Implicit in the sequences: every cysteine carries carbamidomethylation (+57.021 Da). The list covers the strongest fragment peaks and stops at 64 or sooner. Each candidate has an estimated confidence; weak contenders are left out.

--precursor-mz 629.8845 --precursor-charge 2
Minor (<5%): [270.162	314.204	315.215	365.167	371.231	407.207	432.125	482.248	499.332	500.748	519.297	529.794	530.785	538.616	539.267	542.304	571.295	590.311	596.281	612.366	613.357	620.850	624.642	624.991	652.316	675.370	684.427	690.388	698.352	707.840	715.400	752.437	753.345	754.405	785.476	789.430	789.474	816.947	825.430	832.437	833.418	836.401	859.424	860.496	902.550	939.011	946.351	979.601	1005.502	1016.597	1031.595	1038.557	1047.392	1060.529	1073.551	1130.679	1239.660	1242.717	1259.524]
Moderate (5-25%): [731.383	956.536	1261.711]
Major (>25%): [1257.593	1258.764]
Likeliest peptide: KVEIK(hib)TVLDK - very low, 35%; else KVEIKTVLDK(hib) - very low, 5%; else something unlisted - low, 60%
Positional isomers that this scan does not fully resolve.
Observed mass: 1257.754 Da
Annotation under the best match:
789.474	y6
902.550	y7
1031.595	y8
1130.679	y9
684.427	b5
785.476	b6
979.601	b8-H2O
1258.764	prec

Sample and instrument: Sample origin: Mus musculus. Sample details: material: kidney. Proteins were subjected to digestion with trypsin. The spectra were recorded on timsTOF Pro. Multiply charged fragments may be listed at their singly charged m/z, since the data were charge-deconvoluted.